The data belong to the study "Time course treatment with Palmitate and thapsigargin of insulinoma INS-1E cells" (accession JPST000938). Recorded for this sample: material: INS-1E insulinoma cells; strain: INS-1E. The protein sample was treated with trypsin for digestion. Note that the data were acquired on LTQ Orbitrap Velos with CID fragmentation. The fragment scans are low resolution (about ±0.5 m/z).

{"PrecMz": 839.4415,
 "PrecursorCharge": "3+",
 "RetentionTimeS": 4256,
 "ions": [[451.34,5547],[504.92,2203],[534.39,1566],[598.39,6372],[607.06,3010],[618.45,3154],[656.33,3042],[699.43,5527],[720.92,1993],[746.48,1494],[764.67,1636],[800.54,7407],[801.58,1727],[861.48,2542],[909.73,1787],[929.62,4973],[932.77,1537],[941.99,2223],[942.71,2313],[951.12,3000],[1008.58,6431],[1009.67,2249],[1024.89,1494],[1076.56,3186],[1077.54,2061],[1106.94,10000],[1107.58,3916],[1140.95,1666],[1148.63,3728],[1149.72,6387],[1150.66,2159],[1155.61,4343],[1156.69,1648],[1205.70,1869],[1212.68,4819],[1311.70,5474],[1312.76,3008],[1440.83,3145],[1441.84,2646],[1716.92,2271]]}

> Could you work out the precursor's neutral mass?
Neutral mass = 3 × (m/z − 1.00728) = 2515.303 Da.

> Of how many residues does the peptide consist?
It contains 16 residues.

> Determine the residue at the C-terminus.
Lysine, written K.

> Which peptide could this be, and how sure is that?
[+304.2054]-SLIDQFFGVEFETTM[+15.9949]K[+304.2054] [99%]

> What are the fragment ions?
y1+ 451.34, b6++ 504.92, y2+ 598.39, b8++ 607.06, b3+ 618.45, b9++ 656.33, y3+ 699.43, b10++ 720.92, y4+ 800.54, y4+ 13C 801.58, b5+ 861.48, b13++ 909.73, y5+ 929.62, b14-H2O++ 951.12, b6+ 1008.58, b6+ 13C 1009.67, y6+ 1076.56, y6+ 13C 1077.54, b7+ 1155.61, b7+ 13C 1156.69, y7+ 1205.70, b8+ 1212.68, b9+ 1311.70, b9+ 13C 1312.76, b10+ 1440.83, b10+ 13C 1441.84, b12+ 1716.92

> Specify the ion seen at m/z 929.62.
For m/z 929.62, the assignment is y5+: the last 5 residues (ETTMK), charge 1+.

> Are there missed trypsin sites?
Count: 0.

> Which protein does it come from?
Ubiquitin carboxyl-terminal hydrolase (Usp14, Q5U2N2, Rattus norvegicus), residues 241 to 256.